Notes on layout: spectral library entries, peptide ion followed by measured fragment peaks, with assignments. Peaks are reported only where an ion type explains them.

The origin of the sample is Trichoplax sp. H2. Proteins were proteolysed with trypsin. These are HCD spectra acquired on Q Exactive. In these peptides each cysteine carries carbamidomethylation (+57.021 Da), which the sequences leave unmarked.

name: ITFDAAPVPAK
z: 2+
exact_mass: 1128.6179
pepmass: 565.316
MZ: [86.097,120.081,129.102,147.112,187.144,215.138,315.202,511.325,653.396,768.421,915.486,983.527]
rel_int: [77,100,12,14,38,19,46,6,7,5,16,6]
assignment: ["Imm-L/I","Imm-F","y_1-H2O","y_1","a_2","b_2","y_3","y_5","y_7","y_8","y_9","b_10"]
How sure: 99%